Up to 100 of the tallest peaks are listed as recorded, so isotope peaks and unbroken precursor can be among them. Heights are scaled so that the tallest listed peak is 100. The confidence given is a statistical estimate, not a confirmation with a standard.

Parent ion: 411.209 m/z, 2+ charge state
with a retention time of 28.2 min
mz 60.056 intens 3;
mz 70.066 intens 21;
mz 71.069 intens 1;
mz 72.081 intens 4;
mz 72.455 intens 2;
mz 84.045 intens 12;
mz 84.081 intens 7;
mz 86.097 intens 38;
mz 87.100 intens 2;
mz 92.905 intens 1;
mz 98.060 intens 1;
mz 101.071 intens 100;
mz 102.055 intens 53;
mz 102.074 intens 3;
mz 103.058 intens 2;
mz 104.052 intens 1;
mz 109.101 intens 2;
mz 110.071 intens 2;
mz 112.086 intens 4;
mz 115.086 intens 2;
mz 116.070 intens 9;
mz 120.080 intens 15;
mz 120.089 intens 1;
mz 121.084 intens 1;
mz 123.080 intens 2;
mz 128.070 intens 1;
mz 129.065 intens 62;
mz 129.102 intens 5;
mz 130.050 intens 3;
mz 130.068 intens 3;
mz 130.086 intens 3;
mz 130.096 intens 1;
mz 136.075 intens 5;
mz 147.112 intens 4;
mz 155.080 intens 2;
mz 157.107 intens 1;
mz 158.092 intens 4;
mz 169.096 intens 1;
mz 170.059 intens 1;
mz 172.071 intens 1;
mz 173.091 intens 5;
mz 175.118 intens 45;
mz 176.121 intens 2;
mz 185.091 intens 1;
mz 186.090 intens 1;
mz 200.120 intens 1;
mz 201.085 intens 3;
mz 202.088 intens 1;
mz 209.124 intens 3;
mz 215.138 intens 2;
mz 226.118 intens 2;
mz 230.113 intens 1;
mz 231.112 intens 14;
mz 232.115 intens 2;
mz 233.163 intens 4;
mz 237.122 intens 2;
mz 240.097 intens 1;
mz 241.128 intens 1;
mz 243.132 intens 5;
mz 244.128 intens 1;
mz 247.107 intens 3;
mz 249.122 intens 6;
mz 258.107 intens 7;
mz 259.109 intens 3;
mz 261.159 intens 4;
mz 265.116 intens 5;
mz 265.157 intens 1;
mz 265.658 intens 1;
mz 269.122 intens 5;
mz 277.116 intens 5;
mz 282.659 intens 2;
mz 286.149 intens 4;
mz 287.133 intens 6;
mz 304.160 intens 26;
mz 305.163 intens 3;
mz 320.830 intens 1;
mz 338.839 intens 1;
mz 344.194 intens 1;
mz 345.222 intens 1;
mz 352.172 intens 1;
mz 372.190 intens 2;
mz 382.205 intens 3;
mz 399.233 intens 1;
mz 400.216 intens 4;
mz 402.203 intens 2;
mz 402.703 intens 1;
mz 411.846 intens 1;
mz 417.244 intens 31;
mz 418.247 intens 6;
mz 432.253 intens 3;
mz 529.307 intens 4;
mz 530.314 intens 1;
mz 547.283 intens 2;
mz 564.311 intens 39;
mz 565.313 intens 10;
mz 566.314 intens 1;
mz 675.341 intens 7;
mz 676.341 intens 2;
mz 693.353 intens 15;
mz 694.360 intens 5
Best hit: GAEFLER - very strong, 99%
Formula: C36H56N10O12
Calculated mass: 820.4079 Da
Explained intensity: 79%
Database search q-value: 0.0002
Taxon: Nitrospira moscoviensis
Precursor neutral mass: 820.403 Da
Stretches of unproven order: G1-A2
Peak labels: 175.12 = y_1+, 304.16 = y_2+, 417.24 = y_3+, 564.31 = y_4+, 282.66 = y_4++, 693.35 = y_5+, 129.07 = b_2+, 258.11 = b_3+, 157.11 = y_1-H2O+, 158.09 = y_1-NH3+, 286.15 = y_2-H2O+, 287.13 = y_2-NH3+, 399.23 = y_3-H2O+, 400.22 = y_3-NH3+, 547.28 = y_4-NH3+, 675.34 = y_5-H2O+, 240.10 = b_3-H2O+, 101.07 = a_2+, 230.11 = a_3+, 402.20 = precursor-H2O++, 173.09 = AE-CO internal, 201.09 = AE internal, 215.14 = LE-CO internal, 233.16 = FL-CO internal, 243.13 = LE internal, 249.12 = EF-CO internal, 261.16 = FL internal, 277.12 = EF internal, 84.05 = imm. E-H2O, 86.10 = imm. L/I, 102.06 = imm. E, 112.09 = imm. R-NH3, 120.08 = imm. F, 87.10 = imm. L/I isotope, 102.07 = a_2+ isotope, 103.06 = imm. E isotope, 121.08 = imm. F isotope, 130.07 = b_2+ isotope, 176.12 = y_1+ isotope, 202.09 = AE internal isotope, 259.11 = b_3+ isotope, 305.16 = y_2+ isotope, 402.70 = precursor-H2O++ isotope, 418.25 = y_3+ isotope, 565.31 = y_4+ isotope, 566.31 = y_4+ 2nd isotope, 676.34 = y_5-H2O+ isotope, 694.36 = y_5+ isotope

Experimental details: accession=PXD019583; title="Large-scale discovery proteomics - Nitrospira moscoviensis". Derived from Nitrospira moscoviensis. Cleaved with trypsin. Acquisition was done on Q Exactive.